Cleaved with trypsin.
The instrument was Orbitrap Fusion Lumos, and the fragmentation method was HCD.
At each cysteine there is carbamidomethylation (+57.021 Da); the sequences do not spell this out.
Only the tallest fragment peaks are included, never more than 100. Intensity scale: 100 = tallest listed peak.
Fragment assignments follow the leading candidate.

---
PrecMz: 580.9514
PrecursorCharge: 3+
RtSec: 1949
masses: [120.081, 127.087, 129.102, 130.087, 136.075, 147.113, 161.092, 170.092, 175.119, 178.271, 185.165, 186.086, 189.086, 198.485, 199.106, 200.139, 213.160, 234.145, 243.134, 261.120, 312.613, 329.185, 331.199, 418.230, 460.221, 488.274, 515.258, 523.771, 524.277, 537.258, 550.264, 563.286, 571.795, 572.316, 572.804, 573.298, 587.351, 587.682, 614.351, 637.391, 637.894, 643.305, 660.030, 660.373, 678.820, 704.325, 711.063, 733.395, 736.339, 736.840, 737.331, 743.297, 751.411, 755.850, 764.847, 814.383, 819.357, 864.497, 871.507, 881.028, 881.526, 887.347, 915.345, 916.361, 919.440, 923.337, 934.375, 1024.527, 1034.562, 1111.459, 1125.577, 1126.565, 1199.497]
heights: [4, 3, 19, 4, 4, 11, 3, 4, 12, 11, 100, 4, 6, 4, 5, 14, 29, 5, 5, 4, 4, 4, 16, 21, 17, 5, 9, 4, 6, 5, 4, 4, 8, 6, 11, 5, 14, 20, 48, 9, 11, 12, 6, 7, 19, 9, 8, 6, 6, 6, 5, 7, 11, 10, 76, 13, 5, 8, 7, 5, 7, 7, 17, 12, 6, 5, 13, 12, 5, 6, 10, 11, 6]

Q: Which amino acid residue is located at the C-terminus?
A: K, lysine.

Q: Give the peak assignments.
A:
* 129.102 = y1-18
* 130.087 = y1-17
* 147.113 = y1
* 185.165 = a2
* 213.160 = b2
* 234.145 = y2
* 331.199 = y3
* 418.230 = y4
* 563.286 = y10^2
* 614.351 = y6
* 643.305 = y11^2
* 678.820 = y12^2
* 733.395 = y7-18
* 736.339 = y13^2
* 736.840 = y13^2 13C
* 751.411 = y7
* 755.850 = y14-18^2
* 764.847 = y14^2
* 814.383 = y15^2
* 864.497 = y8
* 1024.527 = y9
* 1125.577 = y10

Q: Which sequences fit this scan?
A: LVGDACTCLHPVSPSK
Confidence: high

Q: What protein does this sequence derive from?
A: Superkiller complex protein 3 (Skic3, F8VPK0), residues 719 to 734.

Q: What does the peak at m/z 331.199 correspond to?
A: Assignment for m/z 331.199: y3, i.e. the last 3 residues (PSK), charge 1+.

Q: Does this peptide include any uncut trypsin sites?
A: No missed cleavages.

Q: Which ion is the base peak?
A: The ion a2 gives the peak at m/z 185.165; it corresponds to the first 2 residues (LV), charge 1+, minus CO.